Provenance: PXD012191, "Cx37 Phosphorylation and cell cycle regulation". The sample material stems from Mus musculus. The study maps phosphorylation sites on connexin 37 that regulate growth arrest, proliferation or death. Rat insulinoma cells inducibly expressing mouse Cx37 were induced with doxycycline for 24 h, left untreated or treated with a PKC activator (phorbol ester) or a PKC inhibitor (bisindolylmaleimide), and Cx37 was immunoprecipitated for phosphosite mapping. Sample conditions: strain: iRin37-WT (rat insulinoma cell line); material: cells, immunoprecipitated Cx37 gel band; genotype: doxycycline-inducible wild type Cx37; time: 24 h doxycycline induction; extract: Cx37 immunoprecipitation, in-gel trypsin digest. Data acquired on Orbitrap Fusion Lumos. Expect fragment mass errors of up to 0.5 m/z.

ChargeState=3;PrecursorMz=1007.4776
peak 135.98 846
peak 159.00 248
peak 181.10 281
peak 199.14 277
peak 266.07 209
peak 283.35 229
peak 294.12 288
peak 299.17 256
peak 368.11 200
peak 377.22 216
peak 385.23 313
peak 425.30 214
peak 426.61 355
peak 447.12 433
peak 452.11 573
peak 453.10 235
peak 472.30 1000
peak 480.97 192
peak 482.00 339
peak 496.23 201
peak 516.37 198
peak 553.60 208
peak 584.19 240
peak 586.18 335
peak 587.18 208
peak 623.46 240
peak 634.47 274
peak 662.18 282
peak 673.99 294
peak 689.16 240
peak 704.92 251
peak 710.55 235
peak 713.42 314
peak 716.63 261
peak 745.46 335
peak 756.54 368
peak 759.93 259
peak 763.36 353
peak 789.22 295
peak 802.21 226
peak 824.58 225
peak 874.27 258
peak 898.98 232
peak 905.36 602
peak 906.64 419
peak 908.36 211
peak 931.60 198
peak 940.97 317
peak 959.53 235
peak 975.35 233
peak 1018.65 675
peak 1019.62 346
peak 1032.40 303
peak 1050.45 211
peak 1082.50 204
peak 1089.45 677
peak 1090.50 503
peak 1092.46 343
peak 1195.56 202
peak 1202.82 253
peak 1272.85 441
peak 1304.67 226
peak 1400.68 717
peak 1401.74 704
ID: unassigned
Neutral mass: 3019.411 Da